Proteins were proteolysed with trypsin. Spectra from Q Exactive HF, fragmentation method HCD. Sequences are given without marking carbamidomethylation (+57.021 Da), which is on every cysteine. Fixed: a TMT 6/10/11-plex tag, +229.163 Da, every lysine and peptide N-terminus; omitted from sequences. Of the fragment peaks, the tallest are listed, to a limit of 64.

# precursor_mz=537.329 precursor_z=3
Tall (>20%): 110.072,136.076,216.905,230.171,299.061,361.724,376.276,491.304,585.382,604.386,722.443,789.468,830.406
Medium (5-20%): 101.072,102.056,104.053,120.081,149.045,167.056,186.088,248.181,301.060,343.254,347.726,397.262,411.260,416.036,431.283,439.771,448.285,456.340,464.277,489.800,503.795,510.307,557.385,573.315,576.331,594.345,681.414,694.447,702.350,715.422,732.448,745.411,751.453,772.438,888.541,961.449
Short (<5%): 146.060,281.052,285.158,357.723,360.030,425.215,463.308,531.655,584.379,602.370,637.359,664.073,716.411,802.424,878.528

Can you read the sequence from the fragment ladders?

The precursor's neutral mass is 1608.965 Da, given m/z 537.329 and charge 3+.

y series, C-terminal end first, starting from the mass of water plus a proton (19.018):
y1 376.276: +357.258 = K(+229.16)
y2 491.304: +115.028 = D
y3 604.386: +113.082 = L/I
y4 732.448: +128.062 = Q
y5 789.468: +57.020 = G
y6 888.541: +99.073 = V
The last y ion falls 721.43 short of MH+, which corresponds to an unresolved gap

The b ladder begins at 1.007 (a proton) and is read from the N-terminus:
b1 343.254: +342.247 = L/I with the terminal +229.16
b2 456.340: +113.086 = L/I
b3 585.382: +129.042 = E
b4 722.443: +137.061 = H
b ion 878.528: +156.085 = a gap (could be R, or G + V, in either order)

The peptide in the match is LLEHVGQLDK, at 1608.960 Da by calculation. The masses do not tell L from I, so that choice is not read from the ladders.

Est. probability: 99%
Assignments:
* 376.276 = y1
* 491.304 = y2
* 604.386 = y3
* 732.448 = y4
* 789.468 = y5
* 888.541 = y6
* 343.254 = b1
* 456.340 = b2
* 585.382 = b3
* 722.443 = b4
* 361.724 = b4++
* 411.260 = b5++
* 878.528 = b6
* 439.771 = b6++
* 503.795 = b7++
* 715.422 = y4-NH3
* 357.723 = y4-H2O++
* 772.438 = y5-NH3
* 557.385 = a3
* 694.447 = a4
* 531.655 = parent-NH3+++
* 186.088 = int. GQ
* 285.158 = int. VGQ
* 101.072 = imm(Q)
* 102.056 = imm(E)
* 110.072 = imm(H)
* 230.171 = tag ion